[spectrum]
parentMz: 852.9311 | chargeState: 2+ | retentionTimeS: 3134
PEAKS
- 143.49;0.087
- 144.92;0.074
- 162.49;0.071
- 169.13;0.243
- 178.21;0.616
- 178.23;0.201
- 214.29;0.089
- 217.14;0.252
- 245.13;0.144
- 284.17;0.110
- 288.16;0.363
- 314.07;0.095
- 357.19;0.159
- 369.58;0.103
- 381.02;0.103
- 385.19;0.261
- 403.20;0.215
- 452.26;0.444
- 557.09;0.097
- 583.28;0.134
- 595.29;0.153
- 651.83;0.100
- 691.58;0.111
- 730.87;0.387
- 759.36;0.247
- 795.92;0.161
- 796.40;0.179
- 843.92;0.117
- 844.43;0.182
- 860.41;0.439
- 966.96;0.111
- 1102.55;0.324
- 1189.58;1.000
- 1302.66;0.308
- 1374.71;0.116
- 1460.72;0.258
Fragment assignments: 284.17 y2, 452.26 y4, 759.36 y6, 860.41 y7, 1102.55 y8, 1189.58 y9, 595.29 y9++, 1302.66 y10, 651.83 y10++, 1460.72 y12, 730.87 y12++, 796.40 y13++, 245.13 b2, 403.20 b4, 385.19 b4-H2O, 217.14 a2, 843.92 parent-H2O++, 844.43 parent-NH3++
Rank 1: LMSAISK(+114.04)TFC(+57.02)PAHK, high, 99%
Molecular formula: C74H121N21O21S2; Theoretical neutral mass: 1703.8487 Da; Error: -0.6 ppm; Explained intensity: 64%; Cleavages seen: 9 of 13; Organism: Homo sapiens; Measured neutral mass: 1703.848 Da

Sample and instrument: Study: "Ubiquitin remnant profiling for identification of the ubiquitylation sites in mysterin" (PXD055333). Sample organism: Homo sapiens. Conditions of this sample: strain: HEK293T; material: cells; genotype: mysterin RING finger mutant (H4014N) overexpression; extract: K-ε-GG ubiquitin remnant peptide enrichment. Digestion enzyme: trypsin. These are HCD spectra acquired on Orbitrap Fusion Lumos.